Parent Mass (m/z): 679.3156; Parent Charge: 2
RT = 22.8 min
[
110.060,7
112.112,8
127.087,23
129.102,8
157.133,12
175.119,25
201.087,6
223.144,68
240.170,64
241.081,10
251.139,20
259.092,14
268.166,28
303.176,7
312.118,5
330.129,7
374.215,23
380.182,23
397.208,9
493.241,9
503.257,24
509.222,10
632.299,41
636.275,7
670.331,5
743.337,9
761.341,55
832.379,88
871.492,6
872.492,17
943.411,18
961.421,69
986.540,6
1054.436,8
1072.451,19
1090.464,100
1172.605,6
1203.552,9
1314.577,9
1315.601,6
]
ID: [Delta:H(2)C(2)]-QLEEAEEEAQR
Posterior probability: 0.75
Alternatives: anything else (confidence 0.25)
Measured neutral mass: 1356.617 Da
Assigned peaks: 175.119 -> y1 +R | 303.176 -> y2 +Q | 374.215 -> y3 +A | 503.257 -> y4 +E | 632.299 -> y5 +E | 761.341 -> y6 +E | 832.379 -> y7 +A | 961.421 -> y8 +E | 1090.464 -> y9 +E | 1203.552 -> y10 +L | 268.166 -> b2 +[Delta:H(2)C(2)]-QL | 397.208 -> b3 +E | 743.337 -> y6-H2O | 943.411 -> y8-H2O | 1072.451 -> y9-H2O | 251.139 -> b2-NH3 | 380.182 -> b3-NH3 | 509.222 -> b4-NH3 | 127.087 -> a1 | 240.170 -> a2 | 201.087 -> internal EA | 241.081 -> internal EE-H2O | 259.092 -> internal EE | 312.118 -> internal EEA-H2O | 330.129 -> internal EEA

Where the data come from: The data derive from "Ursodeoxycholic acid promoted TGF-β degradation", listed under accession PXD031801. The sample analysed here came from Mus musculus. The protein sample was treated with trypsin for digestion. Precursors were fragmented using HCD; instrument: Orbitrap Fusion Lumos.